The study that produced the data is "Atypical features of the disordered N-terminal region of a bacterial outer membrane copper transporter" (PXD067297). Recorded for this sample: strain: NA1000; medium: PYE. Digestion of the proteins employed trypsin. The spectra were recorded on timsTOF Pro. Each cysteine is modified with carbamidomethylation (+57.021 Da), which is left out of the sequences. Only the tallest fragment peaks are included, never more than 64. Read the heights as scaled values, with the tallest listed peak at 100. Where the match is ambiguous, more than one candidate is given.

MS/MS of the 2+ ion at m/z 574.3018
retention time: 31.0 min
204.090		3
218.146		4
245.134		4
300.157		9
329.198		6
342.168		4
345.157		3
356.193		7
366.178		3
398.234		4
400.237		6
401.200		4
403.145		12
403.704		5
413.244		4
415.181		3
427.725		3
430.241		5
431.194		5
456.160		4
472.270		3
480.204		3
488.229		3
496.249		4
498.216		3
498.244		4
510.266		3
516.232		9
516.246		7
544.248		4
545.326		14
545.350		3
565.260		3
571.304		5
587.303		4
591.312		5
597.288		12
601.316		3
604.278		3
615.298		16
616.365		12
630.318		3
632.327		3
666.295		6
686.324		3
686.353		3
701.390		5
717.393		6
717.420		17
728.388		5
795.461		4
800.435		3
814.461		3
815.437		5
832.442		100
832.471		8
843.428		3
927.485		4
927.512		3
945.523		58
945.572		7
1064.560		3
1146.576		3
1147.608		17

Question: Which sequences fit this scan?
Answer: AMIDTADIVAK, near certain

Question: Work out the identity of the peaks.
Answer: 218.146 [y2], 401.200 [IDTA internal], 403.145 [DTAD internal], 431.194 [b4], 545.326 [y5], 616.365 [y6], 717.420 [y7], 832.442 [y8], 927.512 [y9-18], 945.523 [y9]